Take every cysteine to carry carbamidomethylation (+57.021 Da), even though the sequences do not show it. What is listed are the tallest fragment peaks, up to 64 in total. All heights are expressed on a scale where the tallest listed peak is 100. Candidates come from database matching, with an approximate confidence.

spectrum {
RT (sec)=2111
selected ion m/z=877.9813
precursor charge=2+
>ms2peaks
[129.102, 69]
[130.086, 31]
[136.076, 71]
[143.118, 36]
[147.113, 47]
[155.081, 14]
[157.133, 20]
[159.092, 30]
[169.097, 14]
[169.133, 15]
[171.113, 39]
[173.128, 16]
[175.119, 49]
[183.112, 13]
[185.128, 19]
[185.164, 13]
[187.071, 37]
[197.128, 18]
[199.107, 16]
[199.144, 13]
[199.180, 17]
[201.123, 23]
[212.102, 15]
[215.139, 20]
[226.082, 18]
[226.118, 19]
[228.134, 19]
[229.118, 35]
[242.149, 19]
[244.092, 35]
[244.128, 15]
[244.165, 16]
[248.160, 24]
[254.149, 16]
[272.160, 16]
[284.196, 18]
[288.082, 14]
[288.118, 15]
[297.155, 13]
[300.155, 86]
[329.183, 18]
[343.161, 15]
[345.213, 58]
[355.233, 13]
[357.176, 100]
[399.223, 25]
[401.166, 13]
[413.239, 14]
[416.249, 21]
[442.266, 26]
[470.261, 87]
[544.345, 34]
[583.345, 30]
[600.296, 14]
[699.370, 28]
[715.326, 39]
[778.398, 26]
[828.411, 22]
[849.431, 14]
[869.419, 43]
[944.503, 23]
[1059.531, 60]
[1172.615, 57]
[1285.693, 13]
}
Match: GIIDAILN[+0.9840]GDIDKAPTK [near certain, 99%]
Precursor mass error: +1.1 ppm
Backbone bonds with an ion: 12 of 16
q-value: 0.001
Observed mass: 1753.948 Da
Order not fixed by the main ion series: G1-I2, G9-D12
Labelled peaks: y1 147.113; y2 248.160; y3 345.213; y4 416.249; y5 544.345; y9 944.503; y10 1059.531; y11 1172.615; y12 1285.693; b2 171.113; b3 284.196; b4 399.223; b5 470.261; b6 583.345; y1-H2O 129.102; y1-NH3 130.086; a2 143.118; a5 442.266; int. N[+0.9840]GD 288.082; int. IDA 300.155; int. LN[+0.9840]GD 401.166; int. IIDA 413.239

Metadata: Protease: trypsin. The measurements used Q Exactive as the mass spectrometer and HCD for fragmentation.